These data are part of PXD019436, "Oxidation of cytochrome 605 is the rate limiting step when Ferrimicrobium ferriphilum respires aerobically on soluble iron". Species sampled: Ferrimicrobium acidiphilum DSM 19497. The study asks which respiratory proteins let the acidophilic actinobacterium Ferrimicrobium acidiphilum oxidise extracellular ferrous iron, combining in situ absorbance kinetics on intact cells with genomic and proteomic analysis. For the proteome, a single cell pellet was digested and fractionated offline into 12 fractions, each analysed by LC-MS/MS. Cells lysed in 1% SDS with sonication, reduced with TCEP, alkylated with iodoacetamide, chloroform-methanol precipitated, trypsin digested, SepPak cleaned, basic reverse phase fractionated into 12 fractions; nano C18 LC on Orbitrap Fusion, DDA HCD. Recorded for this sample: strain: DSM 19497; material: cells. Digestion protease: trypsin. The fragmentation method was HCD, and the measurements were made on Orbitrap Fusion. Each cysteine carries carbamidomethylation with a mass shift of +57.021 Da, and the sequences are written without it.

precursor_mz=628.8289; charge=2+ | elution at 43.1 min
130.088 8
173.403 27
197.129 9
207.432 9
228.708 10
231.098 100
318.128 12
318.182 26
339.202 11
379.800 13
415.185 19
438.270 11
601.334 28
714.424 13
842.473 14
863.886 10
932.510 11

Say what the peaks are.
[(231.098, "y2 +PD"), (318.128, "y3 +S"), (415.185, "y4 +P"), (339.202, "b3 +QLP"), (438.270, "b4 +V"), (714.424, "b6 +IY"), (842.473, "b7 +Q"), (197.129, "internal-PV"), (601.334, "internal-PVIYQ")]

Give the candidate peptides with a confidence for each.
QLPVIYQPSPD
Chance of being right: 0.98

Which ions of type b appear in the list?
b3, b4, b6 and b7.

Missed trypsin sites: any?
No missed sites.

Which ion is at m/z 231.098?
The peak at m/z 231.098 comes from y2, that is, the last 2 residues (PD), charge 1+.